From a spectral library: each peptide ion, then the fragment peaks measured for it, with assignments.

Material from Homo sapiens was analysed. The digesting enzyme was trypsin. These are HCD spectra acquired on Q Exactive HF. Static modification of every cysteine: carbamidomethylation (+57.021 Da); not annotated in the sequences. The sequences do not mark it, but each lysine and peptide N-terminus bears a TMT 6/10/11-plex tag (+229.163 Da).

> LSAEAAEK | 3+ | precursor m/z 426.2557
115.087;63 <int. AA-CO>
120.081;17
143.081;41 <int. AA>
155.081;40
157.125;23
167.081;28
167.093;18
173.092;79 <int. AE-CO>
173.128;20
173.150;48
175.156;18
176.160;29
186.153;41
188.160;27
201.087;44 <int. AE>
229.167;18
230.170;569 <tag ion>
230.176;51
244.157;76 <y2-H2O++>
248.181;24
255.176;22
296.694;16
315.259;142 <a1+>
331.254;34
343.254;268 <b1+>
359.249;27 <y1-NH3+>
361.189;28
375.272;33
376.275;1000 <y1+>
384.296;81
386.260;17
386.296;17
402.291;51 <a2+>
412.275;86 <b2-H2O+>
430.286;418 <b2+>
455.317;18
458.281;134
471.312;16
473.328;167 <a3+>
475.344;147
483.312;82 <b3-H2O+>
487.307;157 <y2-H2O+>
495.328;35
501.323;526 <b3+>
504.315;18
505.318;485 <y2+>
512.354;88
558.345;16 <y3-H2O+>
573.308;248
576.355;163 <y3+>
576.391;32
590.334;124
602.371;261 <a4+>
609.407;41
612.355;19 <b4-H2O+>
629.358;22
630.366;884 <b4+>
647.392;53 <y4+>
655.397;32
673.371;18
673.408;66 <a5+>
701.366;53
701.402;217 <b5+>
784.403;25
Confidence: near certain

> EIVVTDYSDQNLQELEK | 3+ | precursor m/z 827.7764
110.072;103
118.050;93
120.081;82
136.076;560 <immonium Y>
173.150;108
183.113;60
186.153;94
203.066;71 <int. SD>
213.087;97
217.082;62 <int. TD>
226.082;71
228.134;63 <int. NL>
229.082;326
230.170;1000 <tag ion>
230.177;146
235.119;134
244.093;72 <int. DQ>
251.103;96 <int. YS>
258.109;64 <int. QE>
287.191;173
300.119;66
348.119;60
358.265;146 <y1-H2O+>
359.212;219 <b1+>
376.151;99
376.276;909 <y1+>
383.156;159
386.260;130
433.297;67
444.302;86 <a2+>
454.261;68
472.297;364 <b2+>
487.308;98 <y2-H2O+>
491.303;76
505.318;415 <y2+>
518.296;62
546.291;250
567.348;96
571.366;650 <b3+>
618.403;335 <y3+>
631.380;114
638.371;87
659.375;191
670.434;485 <b4+>
681.413;62
729.434;87 <y4-H2O+>
747.445;262 <y4+>
767.414;172
771.482;150 <b5+>
772.454;76
779.427;151
858.476;103 <y5-NH3+>
868.498;73 <b6-H2O+>
875.504;172 <y5+>
882.442;99
886.509;739 <b6+>
887.485;185
995.526;73
1016.528;103
1049.573;125 <b7+>
1136.605;60 <b8+>
1251.633;99 <b9+>
1278.625;108
1499.775;149
Confidence: near certain

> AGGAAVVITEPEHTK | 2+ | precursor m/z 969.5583
110.072;230 <immonium H>
138.055;121
155.126;41
173.150;77
186.153;71
188.160;33
208.677;62
208.684;61
221.103;33 <int. HT-H2O>
230.170;877 <tag ion>
230.176;57
239.114;42 <int. HT>
257.124;53 <int. GGAA>
273.212;169 <a1+>
296.197;26
301.207;209 <b1+>
323.205;32
330.234;30 <a2+>
336.166;31
352.125;28
356.192;36
358.228;126 <b2+>
364.161;52 <int. PEH>
376.276;368 <y1+>
387.255;59 <a3+>
415.250;218 <b3+>
458.292;263 <a4+>
459.313;40 <y2-H2O+>
460.263;38
465.210;36 <int. PEHT>
477.323;530 <y2+>
486.287;519 <b4+>
529.329;165 <a5+>
557.324;1000 <b5+>
596.372;93 <y3-H2O+>
614.382;376 <y3+>
628.398;188 <a6+>
656.393;956 <b6+>
682.352;30
686.359;55
727.466;56 <a7+>
743.425;49 <y4+>
755.461;693 <b7+>
822.468;104 <y5-H2O+>
840.477;724 <y5+>
868.545;311 <b8+>
951.510;55 <y6-H2O+>
951.582;78 <b9-H2O+>
960.552;35 <p-H2O++>
961.053;49 <p-H2O++ 13C>
1029.532;28
1070.569;153 <y7+>
1070.641;28 <a10+>
1080.624;96 <b10-H2O+>
1098.636;147 <b10+>
1183.651;117 <y8+>
1282.722;81 <y9+>
1324.734;33 <b12+>
1381.790;30 <y10+>
1382.793;33 <y10+ 13C>
1765.975;34
1766.983;41
1780.989;41
1783.993;83
Confidence: near certain